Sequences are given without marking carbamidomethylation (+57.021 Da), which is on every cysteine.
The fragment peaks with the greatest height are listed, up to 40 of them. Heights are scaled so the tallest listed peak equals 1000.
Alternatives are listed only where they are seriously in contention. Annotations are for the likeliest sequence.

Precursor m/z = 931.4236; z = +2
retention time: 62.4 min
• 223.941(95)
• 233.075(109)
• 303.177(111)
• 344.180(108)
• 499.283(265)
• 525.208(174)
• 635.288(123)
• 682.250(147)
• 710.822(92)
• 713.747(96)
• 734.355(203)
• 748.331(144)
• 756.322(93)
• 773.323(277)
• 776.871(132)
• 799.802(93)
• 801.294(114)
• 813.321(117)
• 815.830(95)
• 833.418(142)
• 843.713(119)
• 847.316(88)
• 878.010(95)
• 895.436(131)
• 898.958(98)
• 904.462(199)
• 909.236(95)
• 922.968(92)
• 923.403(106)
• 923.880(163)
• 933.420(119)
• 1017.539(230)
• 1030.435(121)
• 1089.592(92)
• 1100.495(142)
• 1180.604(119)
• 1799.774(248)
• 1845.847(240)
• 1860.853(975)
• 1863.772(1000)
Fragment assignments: 635.288 = y5; 682.250 = b5; 734.355 = y6; 833.418 = y7; 904.462 = y8; 1017.539 = y9; 1180.604 = y10
Rank 1: M(ox)YQNEYLAVVTEEEK
Certainty: highly likely
Chemical formula: C81H124N18O30S; Calculated mass: 1860.8451 Da; Precursor mass error: -6.7 ppm; Explained intensity: 16%; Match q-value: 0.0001; Precursor neutral mass: 1860.833 Da; Residues the ladder does not order: M1-E5, T11-K15

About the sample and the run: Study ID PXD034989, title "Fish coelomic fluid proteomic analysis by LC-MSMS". Proteins were digested with trypsin. Source instrument: timsTOF Pro.